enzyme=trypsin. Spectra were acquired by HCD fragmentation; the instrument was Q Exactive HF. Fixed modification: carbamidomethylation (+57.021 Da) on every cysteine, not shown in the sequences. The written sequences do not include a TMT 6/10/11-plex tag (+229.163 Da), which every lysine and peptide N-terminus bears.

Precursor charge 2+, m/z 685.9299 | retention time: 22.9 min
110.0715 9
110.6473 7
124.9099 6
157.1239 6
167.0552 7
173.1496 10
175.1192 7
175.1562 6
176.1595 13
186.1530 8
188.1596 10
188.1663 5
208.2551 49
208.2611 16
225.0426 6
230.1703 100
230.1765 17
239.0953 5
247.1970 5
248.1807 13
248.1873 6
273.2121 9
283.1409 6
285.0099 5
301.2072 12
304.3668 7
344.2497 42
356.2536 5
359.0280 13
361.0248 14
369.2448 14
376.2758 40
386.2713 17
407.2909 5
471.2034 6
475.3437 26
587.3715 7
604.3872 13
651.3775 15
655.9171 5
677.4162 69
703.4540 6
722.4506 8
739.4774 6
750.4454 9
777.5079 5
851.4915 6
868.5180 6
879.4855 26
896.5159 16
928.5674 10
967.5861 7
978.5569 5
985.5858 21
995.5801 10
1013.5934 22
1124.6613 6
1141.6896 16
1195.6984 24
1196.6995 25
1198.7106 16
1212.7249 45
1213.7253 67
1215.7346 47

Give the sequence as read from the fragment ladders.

The precursor's neutral mass is 1369.845 Da, given m/z 685.9299 and charge 2+.

For the y series, read from the C-terminus and start from water plus a proton (19.018):
y1 376.2758: +357.2580 = K(+229.16)
y2 475.3437: +99.0679 = V
y3 604.3872: +129.0435 = E
y4 703.4540: +99.0668 = V
y6 928.5674: +225.1134 = possibly P + Q
y7 985.5858: +57.0184 = G
The last y ion falls 385.27 short of MH+, which corresponds to R with the terminal +229.16

b series, read from the N-terminus, beginning at a proton (1.007):
b1 386.2713: +385.2640 = R with the terminal +229.16
b? 896.5159: +510.2446 = an open gap
b? 995.5801: +99.0642 = V
Gap from the last b ion to MH+ - H2O: 357.26 = K(+229.16)

That gives RG[225.1134]VEVK; these steps do not settle the rest.

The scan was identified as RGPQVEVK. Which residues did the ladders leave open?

The gap of 225.1134 is PQ, calculated 225.111.
The peptide's calculated mass is 1369.845 Da.

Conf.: 0.99
Matched peaks: y_1 376.2758, y_2 475.3437, y_3 604.3872, y_4 703.4540, y_6 928.5674, y_7 985.5858, b_1 386.2713, b_6 896.5159, b_7 995.5801, y_7-18 967.5861, b_4-17 651.3775, b_5-17 750.4454, b_6-17 879.4855, b_7-17 978.5569, a_6 868.5180, precursor-17^2 677.4162, int. GPQ 283.1409, intact tag 230.1703